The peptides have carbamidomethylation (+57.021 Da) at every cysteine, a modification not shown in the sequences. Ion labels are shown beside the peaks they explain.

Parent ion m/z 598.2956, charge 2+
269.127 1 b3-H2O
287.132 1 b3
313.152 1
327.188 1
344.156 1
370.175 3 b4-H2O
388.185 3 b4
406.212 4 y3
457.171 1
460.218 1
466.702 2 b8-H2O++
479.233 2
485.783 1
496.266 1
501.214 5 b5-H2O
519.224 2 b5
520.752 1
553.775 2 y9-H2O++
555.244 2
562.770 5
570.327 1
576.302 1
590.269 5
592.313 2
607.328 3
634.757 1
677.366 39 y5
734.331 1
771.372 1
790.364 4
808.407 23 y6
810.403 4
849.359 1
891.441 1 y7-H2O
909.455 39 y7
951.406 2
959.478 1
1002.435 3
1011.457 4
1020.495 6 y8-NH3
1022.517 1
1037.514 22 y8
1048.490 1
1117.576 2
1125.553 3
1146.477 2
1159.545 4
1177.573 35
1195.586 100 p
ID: ASQTMAK[+72.0211]CVK (prob. 90%)
Elemental formula: C48H86N14O17S2; Theoretical neutral mass: 1194.5737 Da; Precursor error: +2.5 ppm; Organism: Mus musculus; Residues the ladder does not order: A1-S2, A6-K7, C8-K10

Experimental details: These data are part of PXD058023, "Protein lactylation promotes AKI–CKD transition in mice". The sample was prepared from Mus musculus. Recorded for this sample: material: kidney. Digestion enzyme: trypsin. Data were collected on timsTOF Pro. Note that fragments of known charge are reported as if singly charged.